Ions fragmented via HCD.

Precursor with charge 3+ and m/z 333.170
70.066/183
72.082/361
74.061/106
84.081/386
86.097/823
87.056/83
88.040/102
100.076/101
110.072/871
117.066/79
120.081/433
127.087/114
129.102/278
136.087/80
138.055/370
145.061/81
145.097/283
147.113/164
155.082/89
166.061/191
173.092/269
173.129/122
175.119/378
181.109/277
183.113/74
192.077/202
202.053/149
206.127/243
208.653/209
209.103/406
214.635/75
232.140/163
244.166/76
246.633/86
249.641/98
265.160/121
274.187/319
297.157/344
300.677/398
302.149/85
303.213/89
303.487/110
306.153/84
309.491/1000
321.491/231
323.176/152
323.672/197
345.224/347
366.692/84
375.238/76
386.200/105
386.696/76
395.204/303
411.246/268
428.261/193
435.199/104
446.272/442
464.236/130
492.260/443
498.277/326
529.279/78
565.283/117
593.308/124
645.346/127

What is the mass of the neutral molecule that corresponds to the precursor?
First m/z − 1.00728, then × 3: 996.488 Da.

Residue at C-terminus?
R, that is, arginine.

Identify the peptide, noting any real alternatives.
AHGSFSHVR (99%)

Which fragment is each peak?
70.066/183 [?]
72.082/361 [immonium V]
74.061/106 [?]
84.081/386 [?]
86.097/823 [?]
87.056/83 [?]
88.040/102 [?]
100.076/101 [?]
110.072/871 [immonium H]
117.066/79 [?]
120.081/433 [immonium F]
127.087/114 [?]
129.102/278 [?]
136.087/80 [?]
138.055/370 [?]
145.061/81 [?]
145.097/283 [?]
147.113/164 [?]
155.082/89 [?]
166.061/191 [?]
173.092/269 [?]
173.129/122 [?]
175.119/378 [y(1)]
181.109/277 [a(2)]
183.113/74 [?]
192.077/202 [?]
202.053/149 [?]
206.127/243 [y(3)++]
208.653/209 [?]
209.103/406 [b(2)]
214.635/75 [?]
232.140/163 [?]
244.166/76 [?]
246.633/86 [?]
249.641/98 [y(4)++]
265.160/121 [?]
274.187/319 [y(2)]
297.157/344 [?]
300.677/398 [?]
302.149/85 [?]
303.213/89 [?]
303.487/110 [?]
306.153/84 [?]
309.491/1000 [y(8)+++]
321.491/231 [?]
323.176/152 [y(5)++]
323.672/197 [?]
345.224/347 [?]
366.692/84 [y(6)++]
375.238/76 [?]
386.200/105 [y(7)-H2O++]
386.696/76 [?]
395.204/303 [y(7)++]
411.246/268 [y(3)]
428.261/193 [?]
435.199/104 [?]
446.272/442 [?]
464.236/130 [?]
492.260/443 [?]
498.277/326 [y(4)]
529.279/78 [?]
565.283/117 [?]
593.308/124 [?]
645.346/127 [y(5)]